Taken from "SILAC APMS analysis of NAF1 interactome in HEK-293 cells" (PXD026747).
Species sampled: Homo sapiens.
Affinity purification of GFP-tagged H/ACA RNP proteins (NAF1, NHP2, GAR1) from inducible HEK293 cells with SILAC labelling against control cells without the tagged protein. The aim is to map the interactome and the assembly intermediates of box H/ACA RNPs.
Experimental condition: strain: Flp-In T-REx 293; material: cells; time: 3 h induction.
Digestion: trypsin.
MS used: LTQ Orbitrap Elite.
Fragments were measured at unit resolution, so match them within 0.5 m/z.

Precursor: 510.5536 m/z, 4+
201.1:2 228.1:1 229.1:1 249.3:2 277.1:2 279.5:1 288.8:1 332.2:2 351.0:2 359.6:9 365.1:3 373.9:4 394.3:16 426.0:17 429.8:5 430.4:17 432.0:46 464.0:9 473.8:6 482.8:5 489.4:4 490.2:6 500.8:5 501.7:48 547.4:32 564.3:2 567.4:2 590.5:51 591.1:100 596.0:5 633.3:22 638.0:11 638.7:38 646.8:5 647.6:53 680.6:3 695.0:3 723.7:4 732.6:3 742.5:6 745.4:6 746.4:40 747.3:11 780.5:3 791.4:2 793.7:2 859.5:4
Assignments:
ion	m/z
y7	780.5
y9++ +VV	490.2
y10++ +D	547.4
y11++ +S	591.1
y11+++	394.3
y12++ +L	647.6
y12+++	432.0
y14++ +GL	732.6
b3 +K(+4)AQ	332.2
b6 +DEG	633.3
b7 +L	746.4
b7++	373.9
b8 +L	859.5
b8++	430.4
b9++ +S	473.8
y12-H2O+++	426.0
y10-H2O+++ or y10-NH3+++	359.6
b7 isotope	747.3
ID: K(+4)AQDEGLLSDVVPFK(+4)VPGK(+4)
P(correct): 99%
PTMs: a SILAC label on K1, a SILAC label on K15 and a SILAC label on K19
Chemical formula: C92H139[2H]12N23O28
Mass error: +0.0 ppm
Bond coverage: 8 of 18
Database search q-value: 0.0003
Protein match: Trifunctional enzyme subunit beta, mitochondrial (HADHB, P55084)
Position in protein: 254-272
Order not shown by the fragments: K1-Q3, D4-E5, P13-K19